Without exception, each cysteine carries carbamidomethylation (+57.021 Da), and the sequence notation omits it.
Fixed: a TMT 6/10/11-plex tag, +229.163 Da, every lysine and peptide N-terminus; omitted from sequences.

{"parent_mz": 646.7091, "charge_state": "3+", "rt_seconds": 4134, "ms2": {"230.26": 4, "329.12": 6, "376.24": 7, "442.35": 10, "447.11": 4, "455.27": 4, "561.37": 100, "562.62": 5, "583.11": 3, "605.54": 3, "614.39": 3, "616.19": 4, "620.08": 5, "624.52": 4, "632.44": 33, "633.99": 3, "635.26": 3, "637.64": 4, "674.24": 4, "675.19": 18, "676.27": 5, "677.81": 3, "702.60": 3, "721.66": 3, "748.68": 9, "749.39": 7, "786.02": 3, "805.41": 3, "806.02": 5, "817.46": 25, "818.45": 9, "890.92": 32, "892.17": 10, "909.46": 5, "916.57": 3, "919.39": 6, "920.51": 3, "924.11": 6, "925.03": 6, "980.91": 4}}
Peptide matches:
#1 VIPYDVLPDWLK plus a sodium ion in place of a proton (+21.982 Da), site not determined: 0.90
Protein: Adiponectin receptor protein 1 (ADIPOR1, Q96A54)
Species: Homo sapiens
Assignments: b1 at 329.12 | y1 at 376.24 | b2 at 442.35 | y5++ at 455.27 | y7++ at 561.37 | b9++ at 632.44 | y10++ at 748.68 | y11++ at 805.41 | b5 at 817.46 | b5 13C at 818.45 | y5 at 909.46 | b6 at 916.57

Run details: Sample species: Homo sapiens. Conditions of this sample: material: cell line lysate. The protease used was trypsin. The mass spectrometer used was Orbitrap Fusion, with CID as the fragmentation method. The fragment scans are low resolution (about ±0.5 m/z).